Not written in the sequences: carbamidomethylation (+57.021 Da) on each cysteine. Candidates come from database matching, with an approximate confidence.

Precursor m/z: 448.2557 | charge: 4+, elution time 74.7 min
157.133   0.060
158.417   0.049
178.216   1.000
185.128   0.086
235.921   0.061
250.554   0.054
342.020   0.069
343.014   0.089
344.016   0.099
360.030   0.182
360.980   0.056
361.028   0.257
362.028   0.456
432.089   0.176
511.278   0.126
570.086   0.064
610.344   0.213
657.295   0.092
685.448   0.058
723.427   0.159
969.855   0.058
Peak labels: 511.278 y4+ | 610.344 y5+ | 657.295 b5+ | 723.427 y6+
Peptide candidates:
* NK(+114.04)GQDLLALIVAQHR, 90%
Mods: a diglycine remnant of ubiquitin on K2 | Molecular formula: C77H132N26O23 | Theoretical neutral mass: 1788.9959 Da | Explained intensity: 17% | Organism: Homo sapiens | Neutral mass: 1788.994 Da

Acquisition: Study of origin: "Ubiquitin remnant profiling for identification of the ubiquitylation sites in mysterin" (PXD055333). Source organism: Homo sapiens. Conditions of this sample: strain: HEK293T; material: cells; extract: K-ε-GG ubiquitin remnant peptide enrichment. Enzymatic digestion was performed using trypsin. The peptide ions were fragmented by HCD; the mass spectrometer was Orbitrap Fusion Lumos.